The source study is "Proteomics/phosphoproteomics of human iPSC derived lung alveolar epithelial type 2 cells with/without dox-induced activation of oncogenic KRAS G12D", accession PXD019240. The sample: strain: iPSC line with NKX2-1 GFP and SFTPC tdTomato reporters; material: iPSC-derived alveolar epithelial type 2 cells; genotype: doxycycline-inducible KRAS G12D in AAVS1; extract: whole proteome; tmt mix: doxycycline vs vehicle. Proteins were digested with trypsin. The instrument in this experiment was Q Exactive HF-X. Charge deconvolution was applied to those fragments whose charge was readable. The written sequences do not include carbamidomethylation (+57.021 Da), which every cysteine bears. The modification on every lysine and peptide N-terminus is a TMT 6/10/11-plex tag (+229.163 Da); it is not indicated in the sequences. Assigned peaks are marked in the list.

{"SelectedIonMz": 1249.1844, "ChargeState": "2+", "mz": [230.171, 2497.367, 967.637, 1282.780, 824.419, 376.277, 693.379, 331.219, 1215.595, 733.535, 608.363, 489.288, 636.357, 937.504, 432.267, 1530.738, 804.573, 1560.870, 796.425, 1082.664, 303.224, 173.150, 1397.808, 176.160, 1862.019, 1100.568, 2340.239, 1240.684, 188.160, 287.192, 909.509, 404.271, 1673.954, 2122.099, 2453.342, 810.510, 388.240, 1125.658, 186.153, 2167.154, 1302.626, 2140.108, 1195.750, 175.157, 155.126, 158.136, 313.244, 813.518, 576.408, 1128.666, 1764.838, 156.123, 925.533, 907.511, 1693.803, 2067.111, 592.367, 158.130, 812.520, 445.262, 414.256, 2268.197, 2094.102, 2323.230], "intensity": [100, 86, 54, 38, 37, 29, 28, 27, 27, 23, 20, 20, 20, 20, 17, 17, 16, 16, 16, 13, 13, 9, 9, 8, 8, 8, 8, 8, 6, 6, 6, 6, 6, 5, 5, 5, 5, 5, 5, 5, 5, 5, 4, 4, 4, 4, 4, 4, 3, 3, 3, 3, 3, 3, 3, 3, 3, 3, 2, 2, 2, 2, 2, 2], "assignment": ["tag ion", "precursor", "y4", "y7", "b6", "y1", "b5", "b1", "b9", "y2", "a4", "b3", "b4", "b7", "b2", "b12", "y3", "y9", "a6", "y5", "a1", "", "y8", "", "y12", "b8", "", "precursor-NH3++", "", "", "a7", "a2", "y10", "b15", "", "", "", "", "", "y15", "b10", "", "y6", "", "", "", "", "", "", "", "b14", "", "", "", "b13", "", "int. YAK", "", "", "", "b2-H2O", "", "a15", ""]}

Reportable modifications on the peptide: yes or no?
No, none.

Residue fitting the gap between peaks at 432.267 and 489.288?
Gap 57.021: glycine (G), residue mass 57.021.

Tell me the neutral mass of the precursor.
Mass (neutral) 2496.354 Da, computed as (m/z − 1.00728) × 2.

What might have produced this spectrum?
  TTGFGMIYDSLDYAKK - very high, 99%

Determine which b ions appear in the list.
b1, b2, b3, b4, b5, b6, b7, b8, b9, b10, b12, b13, b14 and b15.

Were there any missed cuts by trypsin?
Yes, 1: after K15.

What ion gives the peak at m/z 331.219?
The ion b1 accounts for m/z 331.219: the first residue (T), charge 1+.

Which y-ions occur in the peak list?
y1, y2, y3, y4, y5, y6, y7, y8, y9, y10, y12 and y15.